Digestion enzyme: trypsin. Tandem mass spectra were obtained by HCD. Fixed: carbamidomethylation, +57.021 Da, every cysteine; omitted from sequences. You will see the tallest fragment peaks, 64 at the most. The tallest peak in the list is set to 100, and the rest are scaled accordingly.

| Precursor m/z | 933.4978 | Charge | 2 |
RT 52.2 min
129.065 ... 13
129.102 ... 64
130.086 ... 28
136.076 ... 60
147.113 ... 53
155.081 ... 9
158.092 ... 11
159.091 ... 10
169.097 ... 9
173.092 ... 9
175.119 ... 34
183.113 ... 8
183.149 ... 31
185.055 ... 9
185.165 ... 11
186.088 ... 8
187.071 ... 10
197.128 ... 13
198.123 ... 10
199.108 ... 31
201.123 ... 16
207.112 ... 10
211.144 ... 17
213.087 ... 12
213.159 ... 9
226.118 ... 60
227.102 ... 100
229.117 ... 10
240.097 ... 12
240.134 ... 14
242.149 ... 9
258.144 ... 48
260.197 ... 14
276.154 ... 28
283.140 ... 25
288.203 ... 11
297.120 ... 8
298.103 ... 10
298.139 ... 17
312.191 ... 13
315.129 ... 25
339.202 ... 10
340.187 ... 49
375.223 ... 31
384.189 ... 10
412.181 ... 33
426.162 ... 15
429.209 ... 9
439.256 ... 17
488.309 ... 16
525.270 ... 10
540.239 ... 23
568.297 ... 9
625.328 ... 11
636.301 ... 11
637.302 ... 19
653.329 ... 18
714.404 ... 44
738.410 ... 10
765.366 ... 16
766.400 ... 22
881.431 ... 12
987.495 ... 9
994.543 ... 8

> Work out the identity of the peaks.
{"y1 +K": 147.113, "y2 +E": 276.154, "y3 +V": 375.223, "y4 +I": 488.309, "y6 +PE": 714.404, "y9 +DSA": 987.495, "b2 +LP": 211.144, "b3 +Q": 339.202, "b5 +GE": 525.270, "b6 +Q": 653.329, "b7 +L": 766.400, "y1-H2O": 129.102, "y1-NH3": 130.086, "y2-H2O": 258.144, "b6-NH3": 636.301, "a2": 183.149, "a6": 625.328, "a7": 738.410, "int(PQG)": 283.140, "int(QGE-H2O)": 297.120, "int(APE)": 298.139, "int(QGE)": 315.129, "int(PEI)": 340.187, "int(PQGE)": 412.181, "int(PEIV)": 439.256, "int(PQGEQ)": 540.239, "int(PEIVE)": 568.297}

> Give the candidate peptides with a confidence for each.
LPQGEQLLDSAPEIVEK
Chance of being right: 99%
Also possible: none close

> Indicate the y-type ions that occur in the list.
y1, y2, y3, y4, y6 and y9.

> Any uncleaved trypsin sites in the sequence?
The peptide contains none.

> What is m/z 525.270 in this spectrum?
mz=525.270; ion=b5; description=the first 5 residues (LPQGE), charge 1+